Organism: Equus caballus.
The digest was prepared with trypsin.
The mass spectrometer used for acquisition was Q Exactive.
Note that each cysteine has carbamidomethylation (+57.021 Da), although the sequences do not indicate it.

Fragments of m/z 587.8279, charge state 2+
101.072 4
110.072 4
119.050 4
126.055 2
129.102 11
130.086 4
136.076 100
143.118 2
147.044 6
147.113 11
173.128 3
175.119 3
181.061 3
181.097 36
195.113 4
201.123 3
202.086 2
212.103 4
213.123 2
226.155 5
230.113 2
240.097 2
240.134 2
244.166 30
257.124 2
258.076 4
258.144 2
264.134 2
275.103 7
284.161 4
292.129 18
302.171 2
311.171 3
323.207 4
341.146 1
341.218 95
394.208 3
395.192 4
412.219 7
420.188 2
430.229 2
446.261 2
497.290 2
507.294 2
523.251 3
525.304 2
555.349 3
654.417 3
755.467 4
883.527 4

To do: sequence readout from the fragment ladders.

Precursor m/z 587.8279, charge 2+, neutral mass 1173.641 Da.

With water plus a proton (19.018) as the starting point, the y ladder from the C-terminus reads:
y1 147.113: +128.095 = K
y2 244.166: +97.053 = P
y3 341.218: +97.052 = P
y5 555.349: +214.131 = perhaps L/I + T (order unknown)
y6 654.417: +99.068 = V
y7 755.467: +101.050 = T
y8 883.527: +128.060 = Q
Interval from the last y ion to the full peptide (MH+): 291.12 = perhaps Q + Y (order unknown)

b series (read from the N-terminus; start 1.007, a proton):
b2 292.129: +291.122 = perhaps Q + Y (order unknown)
b3 420.188: +128.059 = Q

So far the sequence reads [gap 291.122]QTV[gap 214.131]PPK, with masses in place of the unread parts.

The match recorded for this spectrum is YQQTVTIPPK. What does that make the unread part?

The gap of 291.122 is YQ, calculated 291.122.
The gap of 214.131 is TI, calculated 214.132.
Peptide mass: 1173.639 Da (calculated).

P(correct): 0.99
Matched peaks: 101.072 (imm(Q)), 129.102 (y1-H2O), 130.086 (y1-NH3), 136.076 (imm(Y)), 147.113 (y1), 173.128 (int(TV-CO)), 195.113 (int(PP)), 201.123 (int(TV)), 212.103 (int(QT-H2O)), 226.155 (y2-H2O), 230.113 (int(QT)), 244.166 (y2), 257.124 (int(QQ)), 264.134 (a2), 275.103 (b2-NH3), 284.161 (int(TVT-H2O)), 292.129 (b2), 302.171 (int(TVT)), 323.207 (y3-H2O), 341.218 (y3), 420.188 (b3), 430.229 (int(QTVT)), 497.290 (y9-H2O++), 555.349 (y5), 654.417 (y6), 755.467 (y7), 883.527 (y8)